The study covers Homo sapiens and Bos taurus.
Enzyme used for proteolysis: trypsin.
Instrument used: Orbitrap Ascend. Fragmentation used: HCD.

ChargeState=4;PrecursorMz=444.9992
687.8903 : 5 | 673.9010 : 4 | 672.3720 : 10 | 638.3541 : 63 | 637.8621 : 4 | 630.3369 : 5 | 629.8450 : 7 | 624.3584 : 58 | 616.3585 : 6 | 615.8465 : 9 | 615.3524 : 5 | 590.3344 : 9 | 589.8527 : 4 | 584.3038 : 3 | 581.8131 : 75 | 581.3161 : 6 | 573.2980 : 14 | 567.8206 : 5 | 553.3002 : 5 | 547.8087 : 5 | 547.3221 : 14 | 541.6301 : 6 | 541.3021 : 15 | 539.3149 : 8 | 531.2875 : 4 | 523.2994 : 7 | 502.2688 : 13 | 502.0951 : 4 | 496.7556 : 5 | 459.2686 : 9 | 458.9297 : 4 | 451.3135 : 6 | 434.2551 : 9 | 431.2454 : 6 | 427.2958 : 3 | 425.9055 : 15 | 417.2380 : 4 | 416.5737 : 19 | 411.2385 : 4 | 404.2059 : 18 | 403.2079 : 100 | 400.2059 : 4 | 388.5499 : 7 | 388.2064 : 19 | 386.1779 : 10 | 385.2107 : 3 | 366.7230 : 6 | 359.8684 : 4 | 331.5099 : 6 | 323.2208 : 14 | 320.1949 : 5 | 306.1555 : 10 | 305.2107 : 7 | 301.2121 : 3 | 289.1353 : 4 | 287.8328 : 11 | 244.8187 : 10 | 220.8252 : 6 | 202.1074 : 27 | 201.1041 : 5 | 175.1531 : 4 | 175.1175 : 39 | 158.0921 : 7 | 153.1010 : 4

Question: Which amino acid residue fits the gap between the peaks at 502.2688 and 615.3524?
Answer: Observed 113.0836, residue mass 113.0841, matched to leucine or isoleucine (L/I).

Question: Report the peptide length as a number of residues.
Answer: 12 residues.

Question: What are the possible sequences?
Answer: [TMTpro]-RRDEMLGLVPMR [0.99]

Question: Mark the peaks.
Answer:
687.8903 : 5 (b9^2+) | 673.9010 : 4 (?) | 672.3720 : 10 (y6) | 638.3541 : 63 (b8^2+) | 637.8621 : 4 (?) | 630.3369 : 5 (?) | 629.8450 : 7 (b8-17^2+) | 624.3584 : 58 (?) | 616.3585 : 6 (?) | 615.8465 : 9 (?) | 615.3524 : 5 (y5) | 590.3344 : 9 (?) | 589.8527 : 4 (?) | 584.3038 : 3 (?) | 581.8131 : 75 (b7^2+) | 581.3161 : 6 (?) | 573.2980 : 14 (b7-17^2+) | 567.8206 : 5 (?) | 553.3002 : 5 (b6^2+) | 547.8087 : 5 (?) | 547.3221 : 14 (?) | 541.6301 : 6 (?) | 541.3021 : 15 (?) | 539.3149 : 8 (?) | 531.2875 : 4 (?) | 523.2994 : 7 (?) | 502.2688 : 13 (y4) | 502.0951 : 4 (?) | 496.7556 : 5 (b5^2+) | 459.2686 : 9 (?) | 458.9297 : 4 (b9^3+) | 451.3135 : 6 (?) | 434.2551 : 9 (?) | 431.2454 : 6 (b4^2+) | 427.2958 : 3 (?) | 425.9055 : 15 (b8^3+) | 417.2380 : 4 (?) | 416.5737 : 19 (?) | 411.2385 : 4 (?) | 404.2059 : 18 (?) | 403.2079 : 100 (y3) | 400.2059 : 4 (?) | 388.5499 : 7 (?) | 388.2064 : 19 (b7^3+) | 386.1779 : 10 (y3-17) | 385.2107 : 3 (?) | 366.7230 : 6 (b3^2+) | 359.8684 : 4 (?) | 331.5099 : 6 (b5^3+) | 323.2208 : 14 (?) | 320.1949 : 5 (?) | 306.1555 : 10 (y2) | 305.2107 : 7 (cleaved tag) | 301.2121 : 3 (?) | 289.1353 : 4 (y2-17) | 287.8328 : 11 (b4^3+) | 244.8187 : 10 (b3^3+) | 220.8252 : 6 (?) | 202.1074 : 27 (y3^2+) | 201.1041 : 5 (?) | 175.1531 : 4 (?) | 175.1175 : 39 (y1) | 158.0921 : 7 (y1-17) | 153.1010 : 4 (?)

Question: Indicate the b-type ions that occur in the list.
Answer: b3, b4, b5, b6, b7, b8 and b9.

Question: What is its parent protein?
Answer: DNA repair protein RAD50 (RAD50, Q92878, Homo sapiens), residues 725 to 736 (other genes whose proteins hold it: 1).